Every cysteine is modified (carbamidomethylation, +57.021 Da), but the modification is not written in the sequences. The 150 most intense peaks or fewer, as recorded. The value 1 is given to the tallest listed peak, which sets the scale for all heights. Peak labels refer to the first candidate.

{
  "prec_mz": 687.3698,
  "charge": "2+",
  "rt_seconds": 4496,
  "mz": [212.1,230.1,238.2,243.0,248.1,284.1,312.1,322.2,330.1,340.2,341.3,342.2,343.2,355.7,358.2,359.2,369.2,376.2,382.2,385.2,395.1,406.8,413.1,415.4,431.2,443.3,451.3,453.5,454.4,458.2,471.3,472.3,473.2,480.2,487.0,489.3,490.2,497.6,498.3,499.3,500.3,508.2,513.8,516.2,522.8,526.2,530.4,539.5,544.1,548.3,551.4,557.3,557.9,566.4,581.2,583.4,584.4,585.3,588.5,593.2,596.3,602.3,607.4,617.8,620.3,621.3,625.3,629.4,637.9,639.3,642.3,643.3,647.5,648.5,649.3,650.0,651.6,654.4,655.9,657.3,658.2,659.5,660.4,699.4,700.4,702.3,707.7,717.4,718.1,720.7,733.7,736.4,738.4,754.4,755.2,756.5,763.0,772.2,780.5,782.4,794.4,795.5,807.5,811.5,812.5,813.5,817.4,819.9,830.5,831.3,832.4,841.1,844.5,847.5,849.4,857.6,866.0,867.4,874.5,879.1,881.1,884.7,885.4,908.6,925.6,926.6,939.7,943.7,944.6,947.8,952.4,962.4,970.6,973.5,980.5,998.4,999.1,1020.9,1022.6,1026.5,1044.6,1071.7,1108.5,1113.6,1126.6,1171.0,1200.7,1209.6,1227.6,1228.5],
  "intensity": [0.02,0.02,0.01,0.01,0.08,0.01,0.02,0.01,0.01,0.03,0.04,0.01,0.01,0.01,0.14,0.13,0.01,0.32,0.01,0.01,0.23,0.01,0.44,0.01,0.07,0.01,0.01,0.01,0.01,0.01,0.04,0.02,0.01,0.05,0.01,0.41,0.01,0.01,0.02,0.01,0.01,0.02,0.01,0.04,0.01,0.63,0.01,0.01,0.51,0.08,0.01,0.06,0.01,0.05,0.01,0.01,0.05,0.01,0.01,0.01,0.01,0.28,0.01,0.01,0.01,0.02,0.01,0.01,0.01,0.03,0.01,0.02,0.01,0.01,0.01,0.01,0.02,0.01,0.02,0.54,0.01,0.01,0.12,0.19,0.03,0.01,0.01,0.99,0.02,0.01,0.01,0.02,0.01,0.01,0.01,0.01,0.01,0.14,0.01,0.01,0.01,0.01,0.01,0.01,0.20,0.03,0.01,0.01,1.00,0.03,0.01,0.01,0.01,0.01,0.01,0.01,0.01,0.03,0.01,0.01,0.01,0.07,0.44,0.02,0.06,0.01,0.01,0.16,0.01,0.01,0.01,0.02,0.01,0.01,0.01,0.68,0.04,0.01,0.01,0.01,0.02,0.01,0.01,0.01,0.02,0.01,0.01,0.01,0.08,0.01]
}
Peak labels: [(358.2, "y3-17"), (431.2, "b4"), (471.3, "y5-18"), (489.3, "y5"), (490.2, "y5 iso1"), (516.2, "a5"), (526.2, "b5-18"), (544.1, "b5"), (584.4, "y6-18"), (585.3, "y6-18 iso1"), (602.3, "y6"), (639.3, "b6-18"), (657.3, "b6"), (658.2, "b6 iso1"), (699.4, "y7-18"), (717.4, "y7"), (772.2, "b7"), (812.5, "y8-18"), (813.5, "y8-18 iso1"), (830.5, "y8"), (831.3, "y8 iso1"), (867.4, "b8-18"), (885.4, "b8"), (925.6, "y9-18"), (926.6, "y9-18 iso1"), (943.7, "y9"), (944.6, "y9 iso1"), (1227.6, "b12"), (1228.5, "b12 iso1")]
Possible sequences:
  MDAIILDLGGDIK [99%]
Modifications: none | Monoisotopic mass: 1372.7272 Da | Mass error: -1.6 ppm | Cleavages seen: 6 of 12 | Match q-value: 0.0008 | Measured neutral mass: 1372.725 Da | Order taken from the database: M1-I4, G9-I12

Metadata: Protein cleavage by trypsin. Fragmentation mode: CID. Fragments were measured at unit resolution, so match them within 0.5 m/z.